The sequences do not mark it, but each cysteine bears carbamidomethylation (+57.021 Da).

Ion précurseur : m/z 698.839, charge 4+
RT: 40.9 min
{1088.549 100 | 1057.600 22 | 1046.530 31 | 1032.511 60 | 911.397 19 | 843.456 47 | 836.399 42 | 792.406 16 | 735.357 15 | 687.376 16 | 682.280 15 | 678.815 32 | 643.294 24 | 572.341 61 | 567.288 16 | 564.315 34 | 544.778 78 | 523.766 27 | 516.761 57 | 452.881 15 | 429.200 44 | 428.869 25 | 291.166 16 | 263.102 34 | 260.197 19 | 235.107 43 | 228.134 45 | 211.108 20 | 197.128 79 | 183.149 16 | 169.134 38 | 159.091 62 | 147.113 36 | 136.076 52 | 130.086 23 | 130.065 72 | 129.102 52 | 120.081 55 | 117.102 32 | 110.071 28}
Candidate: KHYTVYPPPHQVFTWTQM[Oxidation]CDIK (60%)
Peak identities: 110.071 [H immonium] | 120.081 [F immonium] | 129.102 [y1-H2O] | 130.086 [y1-NH3] | 136.076 [Y immonium] | 147.113 [y1] | 159.091 [W immonium] | 260.197 [y2] | 682.280 [y5] | 792.406 [b6] | 911.397 [y7]

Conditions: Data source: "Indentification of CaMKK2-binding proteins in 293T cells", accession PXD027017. The sample comes from Homo sapiens. Experimental condition: strain: HEK293T; material: cells; genotype: Flag empty vector; treatment: pull-down control (Flag empty vector); extract: anti-Flag immunoprecipitate. Protease used: trypsin. Fragmentation: HCD; instrument: Q Exactive.